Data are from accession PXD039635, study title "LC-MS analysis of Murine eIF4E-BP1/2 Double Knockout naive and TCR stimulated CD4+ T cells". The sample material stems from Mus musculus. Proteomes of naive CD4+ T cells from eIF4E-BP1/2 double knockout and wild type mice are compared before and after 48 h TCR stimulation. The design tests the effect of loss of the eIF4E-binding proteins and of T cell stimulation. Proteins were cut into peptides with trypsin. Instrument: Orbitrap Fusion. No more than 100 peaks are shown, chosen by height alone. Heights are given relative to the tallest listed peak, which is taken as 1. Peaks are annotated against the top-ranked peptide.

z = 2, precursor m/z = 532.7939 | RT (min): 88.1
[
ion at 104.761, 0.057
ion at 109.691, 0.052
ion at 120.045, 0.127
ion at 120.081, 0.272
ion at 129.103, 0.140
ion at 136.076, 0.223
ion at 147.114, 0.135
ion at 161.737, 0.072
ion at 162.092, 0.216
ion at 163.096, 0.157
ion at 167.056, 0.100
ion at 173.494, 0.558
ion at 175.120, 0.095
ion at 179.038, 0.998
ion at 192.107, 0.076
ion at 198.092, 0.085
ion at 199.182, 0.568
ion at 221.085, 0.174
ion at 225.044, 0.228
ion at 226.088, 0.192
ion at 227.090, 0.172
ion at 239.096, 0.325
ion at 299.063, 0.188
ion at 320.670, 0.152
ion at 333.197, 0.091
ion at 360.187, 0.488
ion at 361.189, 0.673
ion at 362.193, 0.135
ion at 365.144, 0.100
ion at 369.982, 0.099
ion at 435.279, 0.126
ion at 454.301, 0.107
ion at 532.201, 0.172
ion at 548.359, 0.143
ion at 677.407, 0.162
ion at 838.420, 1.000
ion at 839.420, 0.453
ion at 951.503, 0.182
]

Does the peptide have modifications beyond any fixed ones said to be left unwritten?
Modified: yes (carboxymethylation on C3).

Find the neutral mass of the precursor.
1063.573 Da, calculated as (m/z − 1.00728) × 2.

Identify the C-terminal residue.
R, that is, arginine.

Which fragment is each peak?
| m/z | ion |
|---|---|
| 175.120 | y1 +R |
| 435.279 | y3 +FI |
| 548.359 | y4 +L |
| 677.407 | y5 +E |
| 838.420 | y6 +C[+58.0055] |
| 951.503 | y7 +L |
| 199.182 | a2 |
| 120.081 | immonium F |
| 839.420 | y6+i |

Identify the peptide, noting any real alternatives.
LLC[+58.0055]ELFIR (99%)

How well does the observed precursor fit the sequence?
The mass error is -0.3 ppm, as the calculated m/z is 532.7941.

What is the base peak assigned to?
Identity of m/z 838.420: y6 - the last 6 residues (CELFIR), charge 1+.

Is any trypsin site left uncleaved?
None present.